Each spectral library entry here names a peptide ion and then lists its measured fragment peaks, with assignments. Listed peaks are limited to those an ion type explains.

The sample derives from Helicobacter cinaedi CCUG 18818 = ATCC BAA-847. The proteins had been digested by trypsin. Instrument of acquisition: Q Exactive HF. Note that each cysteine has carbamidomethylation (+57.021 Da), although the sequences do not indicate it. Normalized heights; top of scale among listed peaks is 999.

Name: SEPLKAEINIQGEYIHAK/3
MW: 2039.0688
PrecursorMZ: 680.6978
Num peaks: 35
101.07 94 immonium Q
110.07 222 immonium H
129.10 293 y_1-H2O
130.09 78 y_1-NH3
136.08 120 immonium Y
147.11 133 y_1
183.15 184 PL-CO internal
189.09 750 a_2
200.14 159 y_2-H2O
201.12 395 y_2-NH3
209.10 217 HA internal
211.14 121 PL internal
217.08 460 b_2
218.15 156 y_2
228.13 123 IN internal
339.24 196 PLK internal
355.21 598 y_3
410.28 73 PLKA internal
464.24 153 y_8-H2O++
464.73 112 y_8-NH3++
468.29 149 y_4
631.36 214 y_5
652.40 228 PLKAEI internal
755.39 156 b_7
760.40 94 y_6
817.42 999 y_7
868.48 128 b_8
912.50 73 y_16++
927.47 133 y_8-H2O
928.45 489 y_8-NH3
945.48 318 y_8
965.50 101 b_9-NH3
982.52 301 b_9
1058.56 131 y_9
1172.59 88 y_10
Assignment confidence: secure, 99%

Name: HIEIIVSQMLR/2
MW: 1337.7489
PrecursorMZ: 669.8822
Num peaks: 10
110.07 659 immonium H
175.12 370 y_1
223.16 757 a_2
251.15 354 b_2
362.18 181 b_3-H2O
733.40 157 y_6
846.49 192 y_7
959.57 297 y_8
1088.61 999 y_9
1201.70 276 y_10
Assignment confidence: secure, 99%

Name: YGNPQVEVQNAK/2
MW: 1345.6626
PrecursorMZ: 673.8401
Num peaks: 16
102.05 73 immonium E
129.10 999 y_1-H2O
136.08 759 immonium Y
147.11 301 y_1
221.09 328 b_2
325.19 205 PQV internal
332.19 127 y_3
335.13 207 b_3
443.23 134 y_4-NH3
454.23 149 PQVE internal
506.78 336 y_9++
559.32 250 y_5
688.36 407 y_6
787.43 531 y_7
915.49 165 y_8
1012.54 284 y_9
Assignment confidence: secure, 99%

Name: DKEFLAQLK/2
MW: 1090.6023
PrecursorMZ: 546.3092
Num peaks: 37
101.07 59 immonium Q
120.08 30 immonium F
129.10 999 y_1-H2O
130.09 142 y_1-NH3
147.11 171 y_1
185.13 26 LA internal
200.10 104 AQ internal
226.12 389 b_2-H2O
227.10 57 b_2-NH3
233.16 51 FL-CO internal
240.14 61 KE-H2O internal
242.15 43 QL internal
244.13 181 b_2
258.15 33 KE internal
260.20 186 y_2
261.16 74 FL internal
277.12 99 EF internal
313.19 159 LAQ internal
332.20 51 FLA internal
355.16 133 b_3-H2O
370.25 80 y_3-H2O
371.23 116 y_3-NH3
372.19 93 EFL-H2O internal
373.17 172 b_3
388.26 121 y_3
390.20 91 EFL internal
459.29 278 y_4
480.28 31 y_8-NH3++
488.80 45 y_8++
520.24 36 b_4
572.38 215 y_5
633.32 45 b_5
704.36 40 b_6
719.45 430 y_6
830.48 94 y_7-H2O
832.42 35 b_7
848.49 462 y_7
Assignment confidence: secure, 99%